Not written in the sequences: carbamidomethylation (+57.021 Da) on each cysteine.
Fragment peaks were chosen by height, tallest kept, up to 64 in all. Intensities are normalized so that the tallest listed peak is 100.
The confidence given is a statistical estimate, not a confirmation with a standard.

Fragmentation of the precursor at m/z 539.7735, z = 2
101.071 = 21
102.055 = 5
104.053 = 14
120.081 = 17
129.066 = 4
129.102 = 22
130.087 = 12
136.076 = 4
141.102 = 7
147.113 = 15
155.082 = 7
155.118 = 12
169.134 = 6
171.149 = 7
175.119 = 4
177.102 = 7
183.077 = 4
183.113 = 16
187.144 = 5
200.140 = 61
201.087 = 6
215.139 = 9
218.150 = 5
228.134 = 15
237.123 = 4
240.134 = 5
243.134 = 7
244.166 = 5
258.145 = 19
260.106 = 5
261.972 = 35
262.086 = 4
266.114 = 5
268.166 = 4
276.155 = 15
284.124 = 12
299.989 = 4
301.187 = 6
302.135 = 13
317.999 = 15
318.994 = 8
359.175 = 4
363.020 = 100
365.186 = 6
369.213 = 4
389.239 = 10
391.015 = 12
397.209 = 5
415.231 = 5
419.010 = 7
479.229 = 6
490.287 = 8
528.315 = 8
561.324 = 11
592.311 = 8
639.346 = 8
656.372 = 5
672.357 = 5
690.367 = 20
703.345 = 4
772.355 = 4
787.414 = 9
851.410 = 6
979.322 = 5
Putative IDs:
#1 NLMQLNM(+15.99)AK (prob. 99%)
Modified residues: oxidation on M7
Formula: C44H79N13O14S2
Calculated mass: 1077.5311 Da
Precursor mass error: +1.3 ppm
Matched intensity: 32%
Protein match: Keratocan (KERA, A0A9L0T7N8)
Position in protein: 230-238
Taxon: Equus caballus
Residues the ladder does not order: N1-L2
Fragment annotation: 101.071 -> imm(Q), 104.053 -> imm(M), 129.102 -> y1-H2O, 130.087 -> y1-NH3, 147.113 -> y1, 200.140 -> a2, 218.150 -> y2, 228.134 -> b2, 301.187 -> y3-CH4SO, 359.175 -> b3, 365.186 -> y3, 415.231 -> y4-CH4SO, 479.229 -> y4, 528.315 -> y5-CH4SO, 592.311 -> y5, 656.372 -> y6-CH4SO, 703.345 -> y6-NH3, 787.414 -> y7-CH4SO, 851.410 -> y7

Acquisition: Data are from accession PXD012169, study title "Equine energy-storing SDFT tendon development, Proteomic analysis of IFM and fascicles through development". The analysed material came from Equus caballus. Conditions of this sample: material: superficial digital flexor tendon fascicles; time: foetus (6-9 months gestation). Peptides were generated by digestion with trypsin. Note that the instrument was Q Exactive.